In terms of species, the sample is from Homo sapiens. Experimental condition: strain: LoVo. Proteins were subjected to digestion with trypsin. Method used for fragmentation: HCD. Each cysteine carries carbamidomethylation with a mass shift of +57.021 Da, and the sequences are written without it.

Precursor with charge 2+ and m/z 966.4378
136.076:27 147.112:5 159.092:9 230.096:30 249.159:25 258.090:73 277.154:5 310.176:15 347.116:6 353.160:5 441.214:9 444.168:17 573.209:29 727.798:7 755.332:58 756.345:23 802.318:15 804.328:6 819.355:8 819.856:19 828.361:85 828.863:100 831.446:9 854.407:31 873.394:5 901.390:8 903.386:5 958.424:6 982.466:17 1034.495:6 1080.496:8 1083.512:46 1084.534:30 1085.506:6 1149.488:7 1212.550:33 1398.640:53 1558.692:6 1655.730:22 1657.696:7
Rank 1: LYPCWETQVGQEMYK
Chance of being right: 99%
Other contenders: none
PTMs: only the fixed ones
Formula: C87H126N20O26S2
Monoisotopic mass: 1930.8594 Da
Precursor error: +0.9 ppm
Explained intensity: 84%
Cleavages seen: 10 of 14
Protein match: Transmembrane channel-like protein 7 (TMC7, Q7Z402)
Protein positions: 483-497
Matched peaks: 828.863 -> y13++ isotope; 828.361 -> y13++; 258.090 -> int PC; 755.332 -> y6; 1398.640 -> y11; 1083.512 -> y9; 1212.550 -> y10; 854.407 -> y7; 230.096 -> int PC-CO; 573.209 -> int PCWE; 136.076 -> imm(Y); 249.159 -> a2; 1655.730 -> y13; 819.856 -> y13-NH3++; 444.168 -> int PCW; 982.466 -> y8; 802.318 -> int PCWETQ; 310.176 -> y2; 441.214 -> y3; 159.092 -> imm(W); 819.355 -> y13-H2O++; 901.390 -> y14-NH3++; 347.116 -> int CW; 147.112 -> y1; 277.154 -> b2